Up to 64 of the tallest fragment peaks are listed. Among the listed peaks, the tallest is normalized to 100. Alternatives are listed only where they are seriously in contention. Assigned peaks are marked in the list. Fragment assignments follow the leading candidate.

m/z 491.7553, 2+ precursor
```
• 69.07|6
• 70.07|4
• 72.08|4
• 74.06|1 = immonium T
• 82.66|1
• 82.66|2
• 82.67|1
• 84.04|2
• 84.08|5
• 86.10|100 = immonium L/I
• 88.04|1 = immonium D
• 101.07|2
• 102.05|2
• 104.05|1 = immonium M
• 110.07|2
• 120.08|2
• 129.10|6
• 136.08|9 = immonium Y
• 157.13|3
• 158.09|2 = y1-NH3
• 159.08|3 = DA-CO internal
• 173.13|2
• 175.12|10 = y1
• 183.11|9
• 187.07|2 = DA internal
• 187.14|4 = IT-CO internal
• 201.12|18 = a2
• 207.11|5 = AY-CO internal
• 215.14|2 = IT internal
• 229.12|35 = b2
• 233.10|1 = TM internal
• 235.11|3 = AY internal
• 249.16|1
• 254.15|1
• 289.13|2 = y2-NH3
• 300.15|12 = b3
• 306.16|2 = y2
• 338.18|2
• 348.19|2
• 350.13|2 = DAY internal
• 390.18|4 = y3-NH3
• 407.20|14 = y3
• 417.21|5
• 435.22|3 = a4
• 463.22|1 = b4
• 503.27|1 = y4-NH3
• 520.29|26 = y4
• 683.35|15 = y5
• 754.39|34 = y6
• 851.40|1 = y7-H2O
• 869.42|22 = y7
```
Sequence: IDAYITMR (confident)
Modified residues: none
Chemical formula: C43H71N11O13S
Matched intensity: 84%
Cleavages seen: 7 of 7
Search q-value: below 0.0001
Protein: inositol-phosphate phosphatase (BATR1942_05110, A0ABM5LVY5)
Neutral mass: 981.496 Da
Order taken from the database: none

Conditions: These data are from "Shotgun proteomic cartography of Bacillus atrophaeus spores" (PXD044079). Sample from Bacillus atrophaeus ATCC 9372. Sample details: strain: ATCC 9372; material: spores; extract: SDS-PAGE single band, trypsin digest. Digestion of the proteins employed trypsin. Spectra were acquired on Q Exactive HF.